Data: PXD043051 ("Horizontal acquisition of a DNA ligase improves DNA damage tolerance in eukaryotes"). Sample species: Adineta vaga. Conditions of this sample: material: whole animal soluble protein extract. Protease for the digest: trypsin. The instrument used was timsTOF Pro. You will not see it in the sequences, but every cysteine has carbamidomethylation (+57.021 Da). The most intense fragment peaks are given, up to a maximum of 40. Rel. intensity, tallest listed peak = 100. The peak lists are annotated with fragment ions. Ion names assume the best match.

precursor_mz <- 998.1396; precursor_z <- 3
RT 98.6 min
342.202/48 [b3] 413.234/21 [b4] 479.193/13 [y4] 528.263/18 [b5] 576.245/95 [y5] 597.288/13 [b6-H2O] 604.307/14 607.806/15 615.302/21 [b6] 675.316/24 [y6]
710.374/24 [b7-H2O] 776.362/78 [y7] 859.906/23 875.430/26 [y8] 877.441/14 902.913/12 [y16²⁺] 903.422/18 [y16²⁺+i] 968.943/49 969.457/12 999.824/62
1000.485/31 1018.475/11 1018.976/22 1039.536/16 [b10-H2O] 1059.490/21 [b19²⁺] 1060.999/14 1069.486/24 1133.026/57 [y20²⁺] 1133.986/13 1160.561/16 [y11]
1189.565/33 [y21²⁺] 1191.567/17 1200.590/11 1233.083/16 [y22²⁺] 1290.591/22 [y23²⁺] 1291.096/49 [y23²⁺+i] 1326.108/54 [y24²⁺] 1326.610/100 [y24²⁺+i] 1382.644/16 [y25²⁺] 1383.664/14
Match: DLIADSIETVMSAHWYDGLVTVPGCDK (confidence 0.99)
Modifications: only the fixed ones | Theoretical neutral mass: 2991.3994 Da | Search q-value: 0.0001 | Protein match: dihydroxy-acid dehydratase (IlvD, A0A4Y5R903) | Position in protein: 103-129 | Measured neutral mass: 2991.397 Da